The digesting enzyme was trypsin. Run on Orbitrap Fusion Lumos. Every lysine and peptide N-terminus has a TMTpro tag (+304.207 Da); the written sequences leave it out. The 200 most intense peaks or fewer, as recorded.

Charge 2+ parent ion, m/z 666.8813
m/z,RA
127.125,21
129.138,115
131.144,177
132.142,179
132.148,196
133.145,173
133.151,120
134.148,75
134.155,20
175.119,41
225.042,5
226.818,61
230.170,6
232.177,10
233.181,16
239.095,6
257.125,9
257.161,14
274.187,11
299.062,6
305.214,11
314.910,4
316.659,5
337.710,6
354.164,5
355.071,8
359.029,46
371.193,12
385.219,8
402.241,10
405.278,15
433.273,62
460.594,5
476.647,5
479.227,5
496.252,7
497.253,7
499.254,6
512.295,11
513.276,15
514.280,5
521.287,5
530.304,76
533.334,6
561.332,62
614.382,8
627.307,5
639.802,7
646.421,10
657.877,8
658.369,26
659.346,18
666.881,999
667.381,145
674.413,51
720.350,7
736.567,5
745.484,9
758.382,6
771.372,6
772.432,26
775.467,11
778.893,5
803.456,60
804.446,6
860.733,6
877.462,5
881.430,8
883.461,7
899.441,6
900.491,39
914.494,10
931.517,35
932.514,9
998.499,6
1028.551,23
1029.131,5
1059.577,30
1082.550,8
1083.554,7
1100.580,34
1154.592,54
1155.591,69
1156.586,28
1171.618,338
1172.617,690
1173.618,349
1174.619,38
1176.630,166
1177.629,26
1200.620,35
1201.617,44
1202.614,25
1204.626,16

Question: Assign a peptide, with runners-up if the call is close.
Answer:
1. QQLEQQVR (prob. 99%)

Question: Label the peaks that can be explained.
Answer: reporter ion 127.125 | reporter ion 129.138 | reporter ion 131.144 | reporter ion 132.142 | reporter ion 132.148 | reporter ion 133.145 | reporter ion 133.151 | reporter ion 134.148 | reporter ion 134.155 | y1+ 175.119 | y2-NH3+ 257.161 | y2+ 274.187 | tag ion 305.214 | QLE internal 371.193 | y3-NH3+ 385.219 | y3+ 402.241 | a1+ 405.278 | b1+ 433.273 | QLEQ internal 499.254 | y4-H2O+ 512.295 | y4-NH3+ 513.276 | y4-NH3+ 13C 514.280 | y4+ 530.304 | a2+ 533.334 | b2+ 561.332 | a3+ 646.421 | parent-H2O++ 657.877 | parent-NH3++ 658.369 | y5+ 659.346 | parent++ 666.881 | parent++ 13C 667.381 | b3+ 674.413 | y6+ 772.432 | a4+ 775.467 | b4+ 803.456 | y7-NH3+ 883.461 | y7+ 900.491 | b5-NH3+ 914.494 | b5+ 931.517 | b5+ 13C 932.514 | b6+ 1059.577